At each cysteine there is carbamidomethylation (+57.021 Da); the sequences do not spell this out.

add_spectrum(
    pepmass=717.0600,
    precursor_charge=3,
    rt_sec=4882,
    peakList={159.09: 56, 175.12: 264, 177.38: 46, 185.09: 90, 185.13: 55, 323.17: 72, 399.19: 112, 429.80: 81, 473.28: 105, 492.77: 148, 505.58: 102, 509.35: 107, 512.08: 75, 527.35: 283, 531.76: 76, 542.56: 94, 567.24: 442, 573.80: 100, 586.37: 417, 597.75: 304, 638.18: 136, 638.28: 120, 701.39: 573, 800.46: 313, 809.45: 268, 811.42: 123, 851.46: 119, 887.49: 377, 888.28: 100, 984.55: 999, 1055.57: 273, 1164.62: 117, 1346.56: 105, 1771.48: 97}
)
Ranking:
- KILATPPQEDAPSVDIANIR selected as M+1 | 0.90
PTMs: none | Molecular formula: C94H158N26O31 | Calculated mass: 2147.1586 Da | Intensity explained: 75% | Protein: Transketolase (TKT, P29401) | Position in protein: 283-302 | Observed mass: 2148.158 Da (M+1 peak) | Residues the ladder does not order: K1-T5, P6-D10, A17-I19
Annotation: y9 (984.55), y6 (701.39), int PPQED (567.24), y5 (586.37), y8 (887.49), y7 (800.46), b5 (527.35), y10 (1055.57), y1 (175.12), y9(2+) (492.77), y15(2+) (811.42), int PPQEDA (638.28), b11 (1164.62), int PSVD (399.19), b5-H2O (509.35), y4 (473.28), b11-H2O(2+) (573.80), int PS (185.09), int PPQ (323.17), int LA (185.13)

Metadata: Sample: Homo sapiens. Sample details: material: monocyte culture supernatant (secretome); method: SDS-PAGE in-gel digest, nanoLC-MS/MS Q Exactive HCD, label-free. The proteins underwent trypsin digestion. Fragmented using HCD.